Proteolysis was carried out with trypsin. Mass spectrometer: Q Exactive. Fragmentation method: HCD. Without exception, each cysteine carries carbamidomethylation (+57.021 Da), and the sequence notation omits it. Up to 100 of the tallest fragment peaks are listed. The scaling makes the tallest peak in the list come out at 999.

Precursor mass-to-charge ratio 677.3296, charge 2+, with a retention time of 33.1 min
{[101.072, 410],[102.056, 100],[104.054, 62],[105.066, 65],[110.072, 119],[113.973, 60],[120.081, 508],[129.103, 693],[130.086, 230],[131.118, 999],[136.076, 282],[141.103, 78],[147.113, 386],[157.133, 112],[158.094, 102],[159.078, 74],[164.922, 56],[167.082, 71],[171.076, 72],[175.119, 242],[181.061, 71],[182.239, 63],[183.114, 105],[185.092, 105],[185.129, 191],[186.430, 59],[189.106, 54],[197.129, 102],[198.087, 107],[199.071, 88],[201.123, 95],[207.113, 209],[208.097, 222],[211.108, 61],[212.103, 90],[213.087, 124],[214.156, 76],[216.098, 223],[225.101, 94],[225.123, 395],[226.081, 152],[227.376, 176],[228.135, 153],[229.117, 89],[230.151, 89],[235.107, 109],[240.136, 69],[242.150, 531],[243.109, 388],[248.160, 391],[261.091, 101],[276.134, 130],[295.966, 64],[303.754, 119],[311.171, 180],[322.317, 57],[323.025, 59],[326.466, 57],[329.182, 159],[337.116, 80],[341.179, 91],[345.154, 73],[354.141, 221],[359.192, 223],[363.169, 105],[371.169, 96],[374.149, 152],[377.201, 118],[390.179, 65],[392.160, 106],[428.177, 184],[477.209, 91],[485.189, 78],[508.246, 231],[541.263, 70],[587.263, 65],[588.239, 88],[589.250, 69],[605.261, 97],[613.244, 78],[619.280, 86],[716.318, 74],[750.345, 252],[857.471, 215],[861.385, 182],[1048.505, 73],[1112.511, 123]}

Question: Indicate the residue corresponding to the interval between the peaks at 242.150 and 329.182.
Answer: Measured gap 87.032 versus residue mass 87.032: a match to serine (S).

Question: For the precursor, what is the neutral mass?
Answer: The m/z less the proton mass (1.00728), all multiplied by 2, is 1352.645 Da.

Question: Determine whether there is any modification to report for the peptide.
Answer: None.

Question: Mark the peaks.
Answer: 101.07 [Q immonium], 102.06 [E immonium], 104.05 [M immonium], 120.08 [F immonium], 129.10 [y1-H2O], 130.09 [y1-NH3], 147.11 [y1], 214.16 [a2], 225.12 [b2-NH3], 230.15 [y2-H2O], 242.15 [b2], 248.16 [y2], 311.17 [b3-H2O], 329.18 [b3], 345.15 [int. QSF-H2O], 359.19 [y3-H2O], 363.17 [int. QSF], 371.17 [int. QNQ], 374.15 [int. NQM], 377.20 [y3], 390.18 [int. FQN], 477.21 [int. SFQN], 508.25 [y4], 619.28 [y5-NH3], 750.35 [y6], 861.39 [y7-NH3], 1112.51 [y9]

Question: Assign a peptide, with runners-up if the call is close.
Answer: LQSFQNQMETK - firm, 99%

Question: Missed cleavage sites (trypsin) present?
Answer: No site was missed.

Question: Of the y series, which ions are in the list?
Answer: y1, y2, y3, y4, y6 and y9.

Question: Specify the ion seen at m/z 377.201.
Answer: The ion at m/z 377.201 is y3, corresponding to the last 3 residues (ETK), charge 1+.

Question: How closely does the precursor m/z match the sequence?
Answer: m/z (calc) = 677.3270; error = +3.8 ppm.